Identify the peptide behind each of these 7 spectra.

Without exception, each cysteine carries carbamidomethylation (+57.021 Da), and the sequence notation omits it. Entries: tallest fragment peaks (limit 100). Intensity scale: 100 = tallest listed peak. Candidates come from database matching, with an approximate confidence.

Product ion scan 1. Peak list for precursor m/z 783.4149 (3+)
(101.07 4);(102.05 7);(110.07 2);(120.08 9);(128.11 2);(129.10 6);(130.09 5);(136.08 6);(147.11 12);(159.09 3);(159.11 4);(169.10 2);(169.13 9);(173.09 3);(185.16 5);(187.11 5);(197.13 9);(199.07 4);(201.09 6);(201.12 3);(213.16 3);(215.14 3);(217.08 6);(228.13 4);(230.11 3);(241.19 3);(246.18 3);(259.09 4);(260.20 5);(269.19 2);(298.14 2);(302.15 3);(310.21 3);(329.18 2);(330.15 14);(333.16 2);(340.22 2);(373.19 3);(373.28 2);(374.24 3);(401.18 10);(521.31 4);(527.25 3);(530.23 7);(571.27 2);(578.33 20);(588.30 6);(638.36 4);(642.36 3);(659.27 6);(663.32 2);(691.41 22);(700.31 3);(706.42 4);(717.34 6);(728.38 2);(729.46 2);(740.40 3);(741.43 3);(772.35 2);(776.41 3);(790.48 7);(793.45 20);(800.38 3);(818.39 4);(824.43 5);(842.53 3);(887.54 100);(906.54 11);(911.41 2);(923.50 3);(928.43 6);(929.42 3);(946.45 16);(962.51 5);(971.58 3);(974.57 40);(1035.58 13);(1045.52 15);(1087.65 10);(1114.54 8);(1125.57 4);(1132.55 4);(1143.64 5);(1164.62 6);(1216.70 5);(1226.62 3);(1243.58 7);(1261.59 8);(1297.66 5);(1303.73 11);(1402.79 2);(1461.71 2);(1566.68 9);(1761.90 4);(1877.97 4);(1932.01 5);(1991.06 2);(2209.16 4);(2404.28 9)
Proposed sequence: VSSSNLETQVSELSPVLGFQVK (99%)
Modified residues: none; Theoretical neutral mass: 2347.2271 Da; Residues whose order the peaks leave open: V1-S2, S3-L6
Matched peaks:
101.07	imm Q
102.05	imm E
120.08	imm F
129.10	y1-18
130.09	y1-17
147.11	y1
159.11	a2
169.10	b2-18
169.13	int(PV-28)
185.16	int(VL-28)
187.11	b2
197.13	int(PV)
199.07	int(SE-18)
201.12	int(LS)
213.16	int(VL)
217.08	int(SE)
228.13	int(NL)
230.11	int(TQ)
246.18	y2
310.21	int(PVL)
329.18	int(TQV)
333.16	int(GFQ)
374.24	y3
521.31	y4
571.27	b6-17
578.33	y5
588.30	b6
642.36	int(PVLGFQ)
691.41	y6
700.31	b7-17
717.34	b7
790.48	y7
800.38	b8-18
818.39	b8
887.54	y8
928.43	b9-18
929.42	b9-17
946.45	b9
974.57	y9
1045.52	b10
1087.65	y10
1114.54	b11-18
1132.55	b11
1216.70	y11
1243.58	b12-18
1261.59	b12
1303.73	y12
1402.79	y13
1461.71	b14

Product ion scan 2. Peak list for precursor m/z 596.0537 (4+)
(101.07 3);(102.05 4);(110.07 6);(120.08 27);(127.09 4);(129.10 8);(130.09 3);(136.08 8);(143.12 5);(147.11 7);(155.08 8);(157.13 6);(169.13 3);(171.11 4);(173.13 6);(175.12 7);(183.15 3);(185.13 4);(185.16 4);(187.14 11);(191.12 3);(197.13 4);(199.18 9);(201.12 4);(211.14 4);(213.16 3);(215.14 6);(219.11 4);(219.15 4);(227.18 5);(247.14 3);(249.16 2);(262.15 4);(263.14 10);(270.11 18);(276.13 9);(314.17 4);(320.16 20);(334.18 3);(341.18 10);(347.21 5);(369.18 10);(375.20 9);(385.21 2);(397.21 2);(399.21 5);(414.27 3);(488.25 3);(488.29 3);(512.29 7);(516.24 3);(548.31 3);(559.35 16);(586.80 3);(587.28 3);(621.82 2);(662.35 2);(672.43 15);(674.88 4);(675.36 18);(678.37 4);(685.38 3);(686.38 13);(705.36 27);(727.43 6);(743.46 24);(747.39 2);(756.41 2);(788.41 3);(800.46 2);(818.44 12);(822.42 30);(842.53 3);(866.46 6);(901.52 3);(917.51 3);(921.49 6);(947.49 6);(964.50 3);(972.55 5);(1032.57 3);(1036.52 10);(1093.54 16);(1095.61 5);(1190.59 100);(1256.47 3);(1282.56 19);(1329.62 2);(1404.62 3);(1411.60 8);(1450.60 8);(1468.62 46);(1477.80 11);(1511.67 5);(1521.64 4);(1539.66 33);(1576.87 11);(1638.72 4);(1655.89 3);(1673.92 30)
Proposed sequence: VLHFHNNM[Oxidation]TGDEGAVAIAEIVK (90%)
Modified residues: oxidation on M8; Theoretical neutral mass: 2380.1845 Da; Residues whose order the peaks leave open: V1-L2, H3-D11, A18-V21
Matched peaks:
102.05	imm E
110.07	imm H
120.08	imm F
129.10	y1-18
130.09	y1-17
147.11	y1
185.16	a2
213.16	b2
314.17	int(IAE)
385.21	int(AIAE)
559.35	y5
672.43	y6
743.46	y7
842.53	y8
1282.56	b11
1404.62	b13-64
1411.60	b12
1468.62	b13
1511.67	a14
1539.66	b14
1638.72	b15

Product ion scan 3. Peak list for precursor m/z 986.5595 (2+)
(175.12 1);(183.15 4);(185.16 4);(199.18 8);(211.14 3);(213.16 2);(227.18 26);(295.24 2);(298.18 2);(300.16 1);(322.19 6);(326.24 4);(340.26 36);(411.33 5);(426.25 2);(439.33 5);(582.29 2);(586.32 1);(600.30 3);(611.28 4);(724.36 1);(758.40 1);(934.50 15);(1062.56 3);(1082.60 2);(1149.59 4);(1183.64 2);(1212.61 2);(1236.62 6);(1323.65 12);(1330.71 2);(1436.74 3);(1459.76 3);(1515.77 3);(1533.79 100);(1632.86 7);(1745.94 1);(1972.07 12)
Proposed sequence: LILVPISSSQPLLSSDFR (99%)
Modified residues: none; Theoretical neutral mass: 1971.1041 Da; Residues whose order the peaks leave open: P11-L12, S14-D16
Matched peaks:
175.12	y1
183.15	int(PI-28)
185.16	int(LV-28)
199.18	a2
211.14	int(PI)
213.16	int(LV)
227.18	b2
298.18	int(PIS)
322.19	y2
326.24	int(ILV)
340.26	b3
411.33	a4
439.33	b4
600.30	int(PISSSQ)
611.28	y5
724.36	y6
758.40	y14-18^2
934.50	y8
1062.56	y9
1149.59	y10
1236.62	y11
1323.65	y12
1436.74	y13
1515.77	y14-18
1533.79	y14
1632.86	y15
1745.94	y16

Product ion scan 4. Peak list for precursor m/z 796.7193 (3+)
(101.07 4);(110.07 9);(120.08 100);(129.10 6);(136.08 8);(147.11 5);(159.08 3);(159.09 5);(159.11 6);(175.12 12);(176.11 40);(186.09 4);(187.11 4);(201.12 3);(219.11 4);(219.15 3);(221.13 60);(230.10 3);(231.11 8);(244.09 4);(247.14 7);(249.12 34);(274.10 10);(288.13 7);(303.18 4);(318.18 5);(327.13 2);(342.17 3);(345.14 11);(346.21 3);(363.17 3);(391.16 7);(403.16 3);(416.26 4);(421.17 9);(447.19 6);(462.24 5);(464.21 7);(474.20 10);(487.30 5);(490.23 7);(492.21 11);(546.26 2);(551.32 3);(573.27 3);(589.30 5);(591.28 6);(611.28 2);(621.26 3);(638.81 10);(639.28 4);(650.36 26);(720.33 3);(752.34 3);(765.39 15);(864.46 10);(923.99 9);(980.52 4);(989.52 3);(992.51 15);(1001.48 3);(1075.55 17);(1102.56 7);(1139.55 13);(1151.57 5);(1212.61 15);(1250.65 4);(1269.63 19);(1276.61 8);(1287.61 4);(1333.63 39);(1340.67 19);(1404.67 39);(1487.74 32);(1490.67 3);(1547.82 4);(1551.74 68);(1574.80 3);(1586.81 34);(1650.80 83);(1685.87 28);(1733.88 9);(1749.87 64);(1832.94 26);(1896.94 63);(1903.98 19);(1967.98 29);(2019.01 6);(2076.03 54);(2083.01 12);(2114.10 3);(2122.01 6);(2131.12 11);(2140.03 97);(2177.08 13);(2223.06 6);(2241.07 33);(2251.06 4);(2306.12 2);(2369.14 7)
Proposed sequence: FTGDAFVVFAGHM[Oxidation]QVDYALQR (99%)
Modified residues: oxidation on M13; Theoretical neutral mass: 2387.1369 Da; Residues whose order the peaks leave open: none
Matched peaks:
101.07	imm Q
110.07	imm H
120.08	imm F
136.08	imm Y
159.08	int(TG)
175.12	y1
219.11	int(AF)
219.15	int(FV-28)
221.13	a2
231.11	b2-18
244.09	int(GDA)
247.14	int(FV)
249.12	b2
274.10	int(TGD)
288.13	b3-18
303.18	y2
318.18	int(AFV)
345.14	int(TGDA)
346.21	int(FVV)
391.16	int(GDAF)
403.16	b4-18
416.26	y3
421.17	b4
464.21	a5
474.20	b5-18
487.30	y4
492.21	b5
611.28	a6
621.26	b6-18
638.81	y10^2
639.28	b6
650.36	y5
720.33	b7-18
765.39	y6
864.46	y7
992.51	y8
1075.55	y9-64
1139.55	y9
1212.61	y10-64
1269.63	y11-64
1276.61	y10
1333.63	y11
1340.67	y12-64
1404.67	y12
1487.74	y13-64
1551.74	y13
1586.81	y14-64
1650.80	y14
1685.87	y15-64
1749.87	y15
1832.94	y16-64
1896.94	y16
1903.98	y17-64
1967.98	y17
2019.01	y18-64
2076.03	y19-64
2083.01	y18
2122.01	y19-18
2140.03	y19
2177.08	y20-64
2223.06	y20-18
2241.07	y20

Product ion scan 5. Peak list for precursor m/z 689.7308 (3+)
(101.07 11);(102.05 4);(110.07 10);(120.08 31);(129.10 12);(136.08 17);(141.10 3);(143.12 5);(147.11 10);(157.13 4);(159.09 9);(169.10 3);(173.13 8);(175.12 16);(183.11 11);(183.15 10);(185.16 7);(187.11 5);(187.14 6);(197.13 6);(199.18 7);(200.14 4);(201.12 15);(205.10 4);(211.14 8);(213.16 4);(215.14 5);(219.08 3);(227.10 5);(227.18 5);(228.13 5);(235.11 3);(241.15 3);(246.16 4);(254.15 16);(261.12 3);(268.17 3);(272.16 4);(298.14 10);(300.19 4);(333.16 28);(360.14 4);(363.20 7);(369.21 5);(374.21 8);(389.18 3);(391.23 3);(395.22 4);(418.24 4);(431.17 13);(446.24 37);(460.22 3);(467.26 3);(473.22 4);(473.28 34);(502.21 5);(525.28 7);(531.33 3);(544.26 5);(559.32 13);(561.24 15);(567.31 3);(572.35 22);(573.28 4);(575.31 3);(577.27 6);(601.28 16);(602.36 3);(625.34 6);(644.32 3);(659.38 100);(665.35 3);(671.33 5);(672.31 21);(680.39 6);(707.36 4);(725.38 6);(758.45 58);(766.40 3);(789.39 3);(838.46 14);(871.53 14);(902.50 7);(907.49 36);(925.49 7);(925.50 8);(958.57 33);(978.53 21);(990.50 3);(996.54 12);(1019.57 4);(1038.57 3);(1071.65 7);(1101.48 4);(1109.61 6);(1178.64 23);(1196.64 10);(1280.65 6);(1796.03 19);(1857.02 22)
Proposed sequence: LSAPPTLTGSAISLVSVVQAR (99%)
Modified residues: none; Theoretical neutral mass: 2066.1736 Da; Residues whose order the peaks leave open: L1-S2, P5-T6, T8-G9
Matched peaks:
101.07	imm Q
141.10	int(AP-28)
169.10	int(AP)
173.13	a2
175.12	y1
183.11	b2-18
185.16	int(LV-28)
187.11	int(VS)
187.14	int(TL-28)
197.13	int(TL-18)
200.14	int(VQ-28)
201.12	b2
213.16	int(LV)
215.14	int(TL)
228.13	int(VQ)
246.16	y2
254.15	b3-18
272.16	b3
369.21	b4
374.21	y3
473.28	y4
567.31	b6
572.35	y5
659.38	y6
680.39	b7
758.45	y7
838.46	b9
871.53	y8
907.49	b10-18
925.50	b10
958.57	y9
978.53	b11-18
996.54	b11
1071.65	y10
1109.61	b12
1178.64	b13-18
1196.64	b13
1796.03	y18

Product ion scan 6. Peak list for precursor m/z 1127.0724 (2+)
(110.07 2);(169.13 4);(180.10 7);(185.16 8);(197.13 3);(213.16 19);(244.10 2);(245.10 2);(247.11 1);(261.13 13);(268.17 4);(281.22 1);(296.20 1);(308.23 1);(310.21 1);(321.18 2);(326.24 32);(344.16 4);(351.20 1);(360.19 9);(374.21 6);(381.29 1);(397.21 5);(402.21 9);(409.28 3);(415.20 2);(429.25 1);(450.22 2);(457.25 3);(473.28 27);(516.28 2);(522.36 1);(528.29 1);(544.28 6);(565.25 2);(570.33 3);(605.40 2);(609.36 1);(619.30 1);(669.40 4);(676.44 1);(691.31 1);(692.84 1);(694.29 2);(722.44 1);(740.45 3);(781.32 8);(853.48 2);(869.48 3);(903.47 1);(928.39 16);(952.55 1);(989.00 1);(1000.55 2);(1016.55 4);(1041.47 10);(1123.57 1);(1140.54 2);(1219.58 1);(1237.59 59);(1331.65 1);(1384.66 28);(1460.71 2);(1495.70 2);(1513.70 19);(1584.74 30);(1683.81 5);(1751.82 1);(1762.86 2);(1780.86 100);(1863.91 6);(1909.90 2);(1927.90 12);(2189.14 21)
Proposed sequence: VLLM[Oxidation]PVAEFPVIFSEDESSK (99%)
Modified residues: oxidation on M4; Theoretical neutral mass: 2252.1286 Da; Residues whose order the peaks leave open: V1-L2, S18-K20
Matched peaks:
169.13	int(PV-28)
185.16	a2
197.13	int(PV)
213.16	b2
245.10	int(M[Oxidation]P)
261.13	int(LM[Oxidation])
268.17	int(PVA)
308.23	b3-18
310.21	int(PVI)
321.18	y3
326.24	b3
344.16	int(M[Oxidation]PV)
374.21	int(LLM[Oxidation])
397.21	int(PVAE)
409.28	b4-64
415.20	int(M[Oxidation]PVA)
450.22	y4
457.25	int(LM[Oxidation]PV)
473.28	b4
544.28	int(PVAEF)
565.25	y5
570.33	b5
605.40	b6-64
619.30	y11^2
669.40	b6
676.44	b7-64
692.84	y12^2
694.29	y6
781.32	y7
869.48	b8
928.39	y8
952.55	b9-64
1016.55	b9
1041.47	y9
1140.54	y10
1219.58	y11-18
1237.59	y11
1384.66	y12
1495.70	y13-18
1513.70	y13
1584.74	y14
1683.81	y15
1762.86	y16-18
1780.86	y16
1863.91	y17-64
1909.90	y17-18
1927.90	y17

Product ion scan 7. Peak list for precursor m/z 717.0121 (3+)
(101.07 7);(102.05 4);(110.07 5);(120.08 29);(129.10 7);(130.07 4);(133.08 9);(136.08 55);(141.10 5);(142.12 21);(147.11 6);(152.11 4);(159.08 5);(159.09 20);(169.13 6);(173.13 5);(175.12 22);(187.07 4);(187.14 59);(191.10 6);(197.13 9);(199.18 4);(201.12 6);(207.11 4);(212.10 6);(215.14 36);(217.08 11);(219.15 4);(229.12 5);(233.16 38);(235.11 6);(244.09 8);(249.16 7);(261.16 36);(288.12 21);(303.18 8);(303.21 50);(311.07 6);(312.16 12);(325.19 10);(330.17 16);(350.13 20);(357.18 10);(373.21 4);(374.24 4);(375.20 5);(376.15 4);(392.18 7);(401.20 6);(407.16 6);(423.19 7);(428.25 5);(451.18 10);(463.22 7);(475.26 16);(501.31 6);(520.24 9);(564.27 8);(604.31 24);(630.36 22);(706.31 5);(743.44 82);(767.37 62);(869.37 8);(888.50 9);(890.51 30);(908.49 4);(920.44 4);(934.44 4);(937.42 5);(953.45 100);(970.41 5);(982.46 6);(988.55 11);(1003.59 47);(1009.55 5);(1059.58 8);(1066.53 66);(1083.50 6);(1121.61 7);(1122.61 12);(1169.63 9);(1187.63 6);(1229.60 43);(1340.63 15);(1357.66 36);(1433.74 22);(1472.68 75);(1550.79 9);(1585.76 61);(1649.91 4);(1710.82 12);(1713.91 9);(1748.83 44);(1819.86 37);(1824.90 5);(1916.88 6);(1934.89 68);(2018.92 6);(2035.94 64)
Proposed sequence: ITDAYLDQYLWYEGDKR (99%)
Modified residues: none; Theoretical neutral mass: 2148.0164 Da; Residues whose order the peaks leave open: G14-D15
Matched peaks:
101.07	imm Q
102.05	imm E
136.08	imm Y
159.08	int(DA-28)
159.09	imm W
175.12	y1
187.07	int(DA)
187.14	a2
197.13	b2-18
201.12	int(LD-28)
207.11	int(AY-28)
215.14	b2
217.08	int(TD)
229.12	int(LD)
235.11	int(AY)
244.09	int(DQ)
288.12	int(TDA)
303.21	y2
312.16	b3-18
330.17	b3
350.13	int(DAY)
357.18	int(LDQ)
373.21	a4
392.18	int(YLD)
401.20	b4
407.16	int(DQY)
451.18	int(TDAY)
463.22	int(DAYL)
475.26	y4
520.24	int(YLDQ)
564.27	b5
604.31	y5
767.37	y6
920.44	b8
953.45	y7
1066.53	y8
1083.50	b9
1229.60	y9
1340.63	y10-17
1357.66	y10
1472.68	y11
1585.76	y12
1748.83	y13
1819.86	y14
1916.88	y15-18
1934.89	y15
2018.92	y16-17
2035.94	y16

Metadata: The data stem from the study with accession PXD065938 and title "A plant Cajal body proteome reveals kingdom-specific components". The biological material was derived from Nicotiana benthamiana. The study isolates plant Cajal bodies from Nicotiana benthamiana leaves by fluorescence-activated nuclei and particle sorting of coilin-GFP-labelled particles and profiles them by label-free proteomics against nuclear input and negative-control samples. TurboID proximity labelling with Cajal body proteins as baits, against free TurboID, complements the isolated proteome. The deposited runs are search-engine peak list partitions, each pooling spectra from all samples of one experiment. Enzyme used for proteolysis: trypsin. The software merged each recognised isotope cluster into one peak at charge 1.